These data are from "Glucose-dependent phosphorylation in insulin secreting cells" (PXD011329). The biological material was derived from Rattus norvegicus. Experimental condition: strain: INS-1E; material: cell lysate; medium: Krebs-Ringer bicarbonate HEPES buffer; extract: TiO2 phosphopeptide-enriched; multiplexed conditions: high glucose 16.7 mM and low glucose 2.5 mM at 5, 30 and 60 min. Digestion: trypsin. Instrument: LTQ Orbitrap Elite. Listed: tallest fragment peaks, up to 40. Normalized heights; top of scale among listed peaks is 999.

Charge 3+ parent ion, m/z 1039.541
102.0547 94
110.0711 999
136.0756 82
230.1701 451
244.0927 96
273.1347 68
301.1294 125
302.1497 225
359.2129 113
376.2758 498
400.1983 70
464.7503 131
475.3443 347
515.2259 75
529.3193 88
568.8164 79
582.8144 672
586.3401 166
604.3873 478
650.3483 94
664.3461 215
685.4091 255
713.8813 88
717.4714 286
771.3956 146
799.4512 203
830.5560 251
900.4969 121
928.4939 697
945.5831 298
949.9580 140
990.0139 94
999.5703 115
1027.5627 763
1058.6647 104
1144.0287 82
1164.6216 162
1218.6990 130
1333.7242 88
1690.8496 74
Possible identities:
1. [TMT6plex]-EGLGVNEVHYVDNQDC[Carbamidomethyl]IDLIEVK[TMT6plex]	high
Formula: C130[13C]8H220N32[15N]2O45S
Monoisotopic mass: 3115.5902 Da
Backbone bonds with an ion: 20 of 22
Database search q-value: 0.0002
Order not fixed by the main ion series: G2-L3, N13-Q14
Peak assignments:
y1 376.2758
y2 475.3443
y3 604.3873
y4 717.4714
y5 830.5560
y6 945.5831
y7 1058.6647
y8 1218.6990
y9 1333.7242
y12 1690.8496
b1 359.2129
b3 529.3193
b4 586.3401
b5 685.4091
b6 799.4512
b7 928.4939
b8 1027.5627
b9 1164.6216
b9^2+ 582.8144
b10^2+ 664.3461
b11^2+ 713.8813
b12^2+ 771.3956
b15^2+ 949.9580
b18^2+ 1144.0287
a7 900.4969
a8 999.5703
internal NE 244.0927
internal HY-CO 273.1347
internal HY 301.1294
internal VHY 400.1983
internal HYVD 515.2259
imm(E) 102.0547
imm(H) 110.0711
imm(Y) 136.0756
whole tag 230.1701